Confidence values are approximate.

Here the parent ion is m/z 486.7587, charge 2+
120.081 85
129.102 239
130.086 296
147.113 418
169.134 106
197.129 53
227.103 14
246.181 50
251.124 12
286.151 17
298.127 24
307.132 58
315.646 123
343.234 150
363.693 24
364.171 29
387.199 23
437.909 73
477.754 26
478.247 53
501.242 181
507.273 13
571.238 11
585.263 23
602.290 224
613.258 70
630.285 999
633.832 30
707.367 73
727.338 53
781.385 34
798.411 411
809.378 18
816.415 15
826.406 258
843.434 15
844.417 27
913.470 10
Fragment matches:
y1-H2O+ 129.10
y1-NH3+ 130.09
y1+ 147.11
PV-CO internal 169.13
PV internal 197.13
EP internal 227.10
y2+ 246.18
b4++ 251.12
b2+ 286.15
b5-NH3++ 307.13
b5++ 315.65
y3+ 343.23
b6++ 364.17
b3+ 387.20
p-H2O++ 477.75
p-NH3++ 478.25
b4+ 501.24
a5+ 602.29
b5-NH3+ 613.26
b5+ 630.29
b6+ 727.34
a7+ 798.41
b7-NH3+ 809.38
y7+ 816.42
b7+ 826.41
Plausible peptides:
1) RETNEPVK [99%]
Modified residues: none
Formula: C40H69N13O15
Calculated mass: 971.5036 Da
Mass error: -0.8 ppm
Intensity explained: 90%
Bond coverage: 7 of 7
Source protein: X-ray repair cross-complementing protein 6 (XRCC6, P12956)
Residues: 290-297
Protein's organism: Homo sapiens
Residues whose order the peaks leave open: none

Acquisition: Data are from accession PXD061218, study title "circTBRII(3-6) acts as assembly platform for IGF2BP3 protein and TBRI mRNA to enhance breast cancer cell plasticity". The sample was taken from Homo sapiens. Sample details: strain: MDA-MB-231; material: cell lysate; extract: RNA pull-down with biotinylated antisense probe, on-bead tryptic digest. Protease used: trypsin. Which instrument and fragmentation? Orbitrap Exploris 480 and HCD.